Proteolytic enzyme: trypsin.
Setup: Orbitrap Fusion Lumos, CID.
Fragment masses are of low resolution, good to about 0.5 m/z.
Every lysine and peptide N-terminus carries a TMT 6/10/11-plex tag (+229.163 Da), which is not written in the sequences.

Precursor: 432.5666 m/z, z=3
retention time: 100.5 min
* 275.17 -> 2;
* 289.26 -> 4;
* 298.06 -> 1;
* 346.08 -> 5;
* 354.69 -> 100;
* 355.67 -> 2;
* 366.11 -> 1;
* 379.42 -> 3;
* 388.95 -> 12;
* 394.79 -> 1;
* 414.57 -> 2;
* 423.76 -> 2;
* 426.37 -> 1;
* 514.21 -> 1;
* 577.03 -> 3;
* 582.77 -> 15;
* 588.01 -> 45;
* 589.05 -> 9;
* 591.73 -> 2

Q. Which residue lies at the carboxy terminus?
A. L/I, leucine or isoleucine.

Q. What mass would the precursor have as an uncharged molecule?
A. 1294.678 Da, obtained as 3 × (m/z − 1.00728).

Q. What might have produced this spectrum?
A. {"WGDWRPHL": "98%"}

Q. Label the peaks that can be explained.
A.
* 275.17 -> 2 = unassigned;
* 289.26 -> 4 = unassigned;
* 298.06 -> 1 = unassigned;
* 346.08 -> 5 = unassigned;
* 354.69 -> 100 = y5^2;
* 355.67 -> 2 = unassigned;
* 366.11 -> 1 = unassigned;
* 379.42 -> 3 = unassigned;
* 388.95 -> 12 = b7^3;
* 394.79 -> 1 = unassigned;
* 414.57 -> 2 = unassigned;
* 423.76 -> 2 = unassigned;
* 426.37 -> 1 = unassigned;
* 514.21 -> 1 = unassigned;
* 577.03 -> 3 = unassigned;
* 582.77 -> 15 = b7^2;
* 588.01 -> 45 = b3;
* 589.05 -> 9 = b3 13C;
* 591.73 -> 2 = unassigned

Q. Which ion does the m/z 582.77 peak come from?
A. The ion b7^2 accounts for m/z 582.77: the first 7 residues (WGDWRPH), charge 2+.